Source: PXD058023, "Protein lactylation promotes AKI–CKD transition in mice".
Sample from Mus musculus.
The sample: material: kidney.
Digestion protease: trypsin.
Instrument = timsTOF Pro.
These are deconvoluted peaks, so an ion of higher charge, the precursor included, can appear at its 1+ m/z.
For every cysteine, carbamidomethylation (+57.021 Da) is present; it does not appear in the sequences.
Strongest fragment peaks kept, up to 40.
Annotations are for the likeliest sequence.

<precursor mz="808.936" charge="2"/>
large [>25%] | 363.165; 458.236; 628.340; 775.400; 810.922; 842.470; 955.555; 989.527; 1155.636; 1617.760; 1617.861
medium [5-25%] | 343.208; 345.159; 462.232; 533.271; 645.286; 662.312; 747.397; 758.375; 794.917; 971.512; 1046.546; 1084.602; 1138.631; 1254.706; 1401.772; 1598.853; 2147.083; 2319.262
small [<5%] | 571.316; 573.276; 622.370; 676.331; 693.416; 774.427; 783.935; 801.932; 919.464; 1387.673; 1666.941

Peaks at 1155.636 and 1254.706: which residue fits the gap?
Gap: 99.070 | Match: valine (V) | Residue mass: 99.068

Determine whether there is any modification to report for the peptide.
Yep: hydroxyisobutyrylation on K8.

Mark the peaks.
ion	m/z
y3 +PAR	343.208
y4 +D	458.236
y5 +L	571.316
y6 +G	628.340
y7 +K(+86.04)	842.470
y8 +L	955.555
y9 +E	1084.602
y10 +A	1155.636
y11 +V	1254.706
y12 +F	1401.772
b3 +NTF	363.165
b4 +V	462.232
b5 +A	533.271
b6 +E	662.312
b7 +L	775.400
b8 +K(+86.04)	989.527
b9 +G	1046.546
b3-H2O	345.159
b6-NH3	645.286
b7-NH3	758.375
b8-H2O	971.512
a7	747.397

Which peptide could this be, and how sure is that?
{"NTFVAELK(+86.04)GLDPAR": "90%"}

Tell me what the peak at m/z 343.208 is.
The peak at m/z 343.208 is y3: the last 3 residues (PAR), charge 1+.

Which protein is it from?
Malate dehydrogenase, mitochondrial (Mdh2, P08249), residues 178 to 191.

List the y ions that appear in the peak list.
y3, y4, y5, y6, y7, y8, y9, y10, y11 and y12.

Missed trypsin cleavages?
Zero.